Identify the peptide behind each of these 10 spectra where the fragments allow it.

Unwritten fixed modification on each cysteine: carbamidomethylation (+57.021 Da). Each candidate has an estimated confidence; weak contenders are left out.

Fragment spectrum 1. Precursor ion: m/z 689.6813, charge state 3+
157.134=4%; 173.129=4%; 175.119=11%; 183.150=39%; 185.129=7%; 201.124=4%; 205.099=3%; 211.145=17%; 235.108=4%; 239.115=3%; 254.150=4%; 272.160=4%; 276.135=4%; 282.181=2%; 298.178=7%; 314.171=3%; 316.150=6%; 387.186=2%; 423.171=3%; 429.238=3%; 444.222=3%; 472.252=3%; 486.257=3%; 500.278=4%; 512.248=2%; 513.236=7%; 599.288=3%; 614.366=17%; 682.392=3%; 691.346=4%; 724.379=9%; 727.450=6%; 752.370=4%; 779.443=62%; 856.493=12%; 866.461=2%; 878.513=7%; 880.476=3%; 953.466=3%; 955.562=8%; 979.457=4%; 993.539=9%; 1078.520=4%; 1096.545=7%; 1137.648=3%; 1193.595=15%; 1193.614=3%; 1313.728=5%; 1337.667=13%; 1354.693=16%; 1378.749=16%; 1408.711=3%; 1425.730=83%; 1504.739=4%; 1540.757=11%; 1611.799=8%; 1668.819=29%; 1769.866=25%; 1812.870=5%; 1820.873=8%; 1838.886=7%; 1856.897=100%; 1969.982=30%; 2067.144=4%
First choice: unidentified

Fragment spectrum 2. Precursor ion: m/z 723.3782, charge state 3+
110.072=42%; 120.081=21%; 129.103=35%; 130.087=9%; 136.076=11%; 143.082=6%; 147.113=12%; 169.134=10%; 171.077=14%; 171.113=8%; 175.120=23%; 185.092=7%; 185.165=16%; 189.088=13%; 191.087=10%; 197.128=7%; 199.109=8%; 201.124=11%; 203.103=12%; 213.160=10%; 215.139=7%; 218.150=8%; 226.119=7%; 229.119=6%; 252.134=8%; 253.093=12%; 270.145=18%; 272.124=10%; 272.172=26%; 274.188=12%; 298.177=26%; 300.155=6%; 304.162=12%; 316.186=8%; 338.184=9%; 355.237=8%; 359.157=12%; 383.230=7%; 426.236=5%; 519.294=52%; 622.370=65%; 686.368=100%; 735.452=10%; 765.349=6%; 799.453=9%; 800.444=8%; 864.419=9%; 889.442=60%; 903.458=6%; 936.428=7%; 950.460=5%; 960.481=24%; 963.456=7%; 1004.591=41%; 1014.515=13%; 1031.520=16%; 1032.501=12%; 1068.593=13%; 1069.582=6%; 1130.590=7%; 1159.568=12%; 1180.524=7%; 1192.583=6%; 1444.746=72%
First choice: no reliable match

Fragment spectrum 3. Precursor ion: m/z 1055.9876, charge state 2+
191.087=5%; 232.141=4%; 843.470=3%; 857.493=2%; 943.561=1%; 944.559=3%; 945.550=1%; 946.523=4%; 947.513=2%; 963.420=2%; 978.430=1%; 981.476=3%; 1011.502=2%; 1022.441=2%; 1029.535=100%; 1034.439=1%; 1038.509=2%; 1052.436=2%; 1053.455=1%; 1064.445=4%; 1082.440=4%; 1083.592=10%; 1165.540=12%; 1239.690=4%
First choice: unidentified

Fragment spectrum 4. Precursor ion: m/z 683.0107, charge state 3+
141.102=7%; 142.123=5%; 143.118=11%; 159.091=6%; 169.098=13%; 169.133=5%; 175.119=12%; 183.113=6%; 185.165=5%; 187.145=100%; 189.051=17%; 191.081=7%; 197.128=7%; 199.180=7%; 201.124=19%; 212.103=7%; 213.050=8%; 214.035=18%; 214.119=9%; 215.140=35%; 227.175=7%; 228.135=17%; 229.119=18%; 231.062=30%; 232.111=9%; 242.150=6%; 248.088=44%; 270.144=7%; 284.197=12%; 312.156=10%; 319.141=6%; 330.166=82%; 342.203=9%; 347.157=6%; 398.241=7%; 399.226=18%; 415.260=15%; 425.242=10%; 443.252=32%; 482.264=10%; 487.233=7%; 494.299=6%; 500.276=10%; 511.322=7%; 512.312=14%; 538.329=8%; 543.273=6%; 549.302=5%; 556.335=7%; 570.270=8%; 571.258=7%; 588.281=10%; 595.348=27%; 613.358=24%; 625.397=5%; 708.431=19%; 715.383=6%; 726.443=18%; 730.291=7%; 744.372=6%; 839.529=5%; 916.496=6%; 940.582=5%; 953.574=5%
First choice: none found

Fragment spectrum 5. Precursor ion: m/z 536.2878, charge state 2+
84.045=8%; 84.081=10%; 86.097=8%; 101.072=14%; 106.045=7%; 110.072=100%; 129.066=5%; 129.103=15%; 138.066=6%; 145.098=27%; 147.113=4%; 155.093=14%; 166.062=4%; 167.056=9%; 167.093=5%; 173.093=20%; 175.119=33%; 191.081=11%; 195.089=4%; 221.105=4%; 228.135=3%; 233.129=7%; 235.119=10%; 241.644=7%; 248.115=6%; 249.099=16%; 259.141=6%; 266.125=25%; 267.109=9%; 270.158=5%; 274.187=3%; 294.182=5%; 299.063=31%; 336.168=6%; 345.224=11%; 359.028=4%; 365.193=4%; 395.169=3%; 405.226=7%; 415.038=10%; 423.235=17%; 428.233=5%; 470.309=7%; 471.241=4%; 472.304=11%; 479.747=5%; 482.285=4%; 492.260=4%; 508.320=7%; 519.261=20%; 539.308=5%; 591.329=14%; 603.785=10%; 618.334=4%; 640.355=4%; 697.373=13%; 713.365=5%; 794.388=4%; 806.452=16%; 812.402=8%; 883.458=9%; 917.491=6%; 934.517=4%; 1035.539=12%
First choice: HGAFIVNTGR [50%]
Annotation: 86.097 = immonium L/I, 110.072 = immonium H, 167.093 = a2, 175.119 = y1, 195.089 = b2, 248.115 = b3-H2O, 266.125 = b3, 806.452 = y7, 917.491 = y9-NH3, 934.517 = y9

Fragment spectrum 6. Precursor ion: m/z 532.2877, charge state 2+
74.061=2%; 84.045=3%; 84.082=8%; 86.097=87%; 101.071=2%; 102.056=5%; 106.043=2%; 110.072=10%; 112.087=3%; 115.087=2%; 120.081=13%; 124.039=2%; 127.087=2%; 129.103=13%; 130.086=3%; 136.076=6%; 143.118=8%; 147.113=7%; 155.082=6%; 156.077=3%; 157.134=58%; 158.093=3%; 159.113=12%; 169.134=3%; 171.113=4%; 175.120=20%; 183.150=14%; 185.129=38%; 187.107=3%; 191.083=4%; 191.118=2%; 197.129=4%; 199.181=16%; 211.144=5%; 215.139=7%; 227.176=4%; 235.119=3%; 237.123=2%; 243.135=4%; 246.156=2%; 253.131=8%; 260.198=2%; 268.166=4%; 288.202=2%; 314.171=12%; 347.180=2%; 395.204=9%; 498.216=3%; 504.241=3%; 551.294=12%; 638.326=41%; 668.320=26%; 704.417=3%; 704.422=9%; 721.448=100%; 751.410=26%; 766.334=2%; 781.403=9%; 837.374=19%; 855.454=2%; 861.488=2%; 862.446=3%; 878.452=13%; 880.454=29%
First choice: unassigned

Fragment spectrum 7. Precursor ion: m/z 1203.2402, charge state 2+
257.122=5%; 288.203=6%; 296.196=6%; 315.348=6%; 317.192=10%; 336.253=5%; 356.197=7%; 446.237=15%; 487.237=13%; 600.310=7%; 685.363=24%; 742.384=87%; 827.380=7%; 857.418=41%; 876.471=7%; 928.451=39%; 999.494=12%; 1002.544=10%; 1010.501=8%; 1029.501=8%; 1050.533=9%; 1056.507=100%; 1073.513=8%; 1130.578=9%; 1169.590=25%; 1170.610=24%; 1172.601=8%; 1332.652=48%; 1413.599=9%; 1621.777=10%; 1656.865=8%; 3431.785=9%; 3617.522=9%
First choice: none found

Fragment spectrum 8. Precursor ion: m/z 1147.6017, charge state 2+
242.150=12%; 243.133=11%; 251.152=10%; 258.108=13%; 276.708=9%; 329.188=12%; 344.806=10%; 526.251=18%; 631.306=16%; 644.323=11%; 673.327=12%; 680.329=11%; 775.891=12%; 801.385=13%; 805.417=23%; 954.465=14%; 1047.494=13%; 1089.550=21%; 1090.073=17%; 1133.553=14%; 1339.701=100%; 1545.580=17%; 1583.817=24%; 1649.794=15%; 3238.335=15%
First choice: not identified

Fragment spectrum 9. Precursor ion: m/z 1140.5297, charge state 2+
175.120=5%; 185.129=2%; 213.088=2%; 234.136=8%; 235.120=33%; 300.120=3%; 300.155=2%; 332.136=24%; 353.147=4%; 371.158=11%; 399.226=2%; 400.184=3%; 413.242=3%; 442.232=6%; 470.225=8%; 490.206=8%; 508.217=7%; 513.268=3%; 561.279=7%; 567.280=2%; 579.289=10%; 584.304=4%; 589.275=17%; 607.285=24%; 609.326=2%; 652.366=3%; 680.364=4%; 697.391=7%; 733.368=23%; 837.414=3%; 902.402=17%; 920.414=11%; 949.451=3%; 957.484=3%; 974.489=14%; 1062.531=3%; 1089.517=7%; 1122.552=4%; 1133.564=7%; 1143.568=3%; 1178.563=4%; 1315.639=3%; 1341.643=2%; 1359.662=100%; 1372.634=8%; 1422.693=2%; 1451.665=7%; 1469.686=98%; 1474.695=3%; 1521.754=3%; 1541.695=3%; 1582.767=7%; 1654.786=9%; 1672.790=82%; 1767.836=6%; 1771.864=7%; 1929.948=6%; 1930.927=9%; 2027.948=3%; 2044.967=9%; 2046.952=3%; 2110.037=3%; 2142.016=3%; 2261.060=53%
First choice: HPDSAVPTDPEALTDYFTFR isolated at M+1 [90%]
Molecular formula: C103H147N25O34
Residues whose order the peaks leave open: S4-A5, P7-T8, P10-E11, T14-D15, Y16-F19
Annotation: 175.120 = y1, 185.129 = AL internal, 213.088 = PD internal, 235.120 = b2, 300.120 = PDS internal, 332.136 = b3-H2O, 371.158 = PDSA internal, 470.225 = PDSAV internal, 490.206 = b5-H2O, 508.217 = b5, 567.280 = PDSAVP internal, 579.289 = a6, 589.275 = b6-H2O, 607.285 = b6, 733.368 = y5, 902.402 = b9-H2O, 920.414 = b9, 949.451 = y7, 1062.531 = y8, 1133.564 = y9, 1341.643 = y11-H2O, 1359.662 = y11, 1474.695 = y12, 1654.786 = y14-H2O, 1672.790 = y14, 1771.864 = y15, 1929.948 = y17, 2027.948 = y18-NH3, 2044.967 = y18, 2142.016 = y19

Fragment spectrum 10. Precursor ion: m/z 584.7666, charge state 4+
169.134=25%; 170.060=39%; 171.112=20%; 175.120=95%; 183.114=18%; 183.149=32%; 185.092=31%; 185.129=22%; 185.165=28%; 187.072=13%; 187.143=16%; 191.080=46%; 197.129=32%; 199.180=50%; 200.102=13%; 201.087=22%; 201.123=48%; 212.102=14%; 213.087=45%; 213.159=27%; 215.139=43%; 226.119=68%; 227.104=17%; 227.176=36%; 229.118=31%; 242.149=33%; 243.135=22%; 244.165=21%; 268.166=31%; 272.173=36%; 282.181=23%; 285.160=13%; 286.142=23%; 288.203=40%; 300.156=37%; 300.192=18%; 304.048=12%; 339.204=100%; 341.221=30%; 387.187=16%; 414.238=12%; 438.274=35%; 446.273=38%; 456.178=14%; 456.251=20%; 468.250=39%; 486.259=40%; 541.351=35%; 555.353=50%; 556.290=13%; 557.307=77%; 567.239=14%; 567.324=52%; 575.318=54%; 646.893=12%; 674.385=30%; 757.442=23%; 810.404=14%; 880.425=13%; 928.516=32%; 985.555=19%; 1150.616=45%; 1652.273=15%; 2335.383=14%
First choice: no confident match

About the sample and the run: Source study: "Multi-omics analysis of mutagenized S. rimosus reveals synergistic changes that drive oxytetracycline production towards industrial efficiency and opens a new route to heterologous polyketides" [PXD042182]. The sample under study is from Streptomyces rimosus subsp. rimosus. Proteolysis was carried out with trypsin. Note that the instrument was Q Exactive HF. Charge deconvolution was applied to those fragments whose charge was readable.